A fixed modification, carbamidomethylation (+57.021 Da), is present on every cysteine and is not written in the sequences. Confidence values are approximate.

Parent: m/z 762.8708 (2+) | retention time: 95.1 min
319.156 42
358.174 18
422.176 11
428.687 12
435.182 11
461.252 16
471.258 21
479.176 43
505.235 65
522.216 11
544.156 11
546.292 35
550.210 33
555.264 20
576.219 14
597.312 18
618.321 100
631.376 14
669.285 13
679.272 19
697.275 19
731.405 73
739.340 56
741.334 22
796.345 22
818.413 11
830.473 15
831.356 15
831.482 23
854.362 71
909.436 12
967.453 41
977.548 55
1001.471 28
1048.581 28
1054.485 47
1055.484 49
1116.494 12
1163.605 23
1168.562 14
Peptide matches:
1. (pyro)-QFVLSLDYDWQK	0.99
Mods: cyclisation to pyroglutamate on the N-terminus | Chemical formula: C73H101N15O21 | Mass error: -1.7 ppm | Matched intensity: 27% | Cleavages seen: 6 of 11 | Neutral mass: 1523.727 Da | Order not fixed by the main ion series: Q1-V3, Y8-D9, W10-K12
Assignments: 461.252 (y3 +WQK); 739.340 (y5 +YD); 854.362 (y6 +D); 967.453 (y7 +L); 1054.485 (y8 +S); 358.174 (b3 +(pyro)-QFV); 471.258 (b4 +L); 1055.484 (y8 iso1)

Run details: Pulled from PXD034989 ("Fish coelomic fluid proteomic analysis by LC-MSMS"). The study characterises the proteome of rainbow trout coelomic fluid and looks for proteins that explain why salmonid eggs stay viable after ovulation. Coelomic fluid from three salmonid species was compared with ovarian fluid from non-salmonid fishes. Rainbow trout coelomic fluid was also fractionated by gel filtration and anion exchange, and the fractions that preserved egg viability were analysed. Proteins were subjected to digestion with trypsin. The instrument was timsTOF Pro.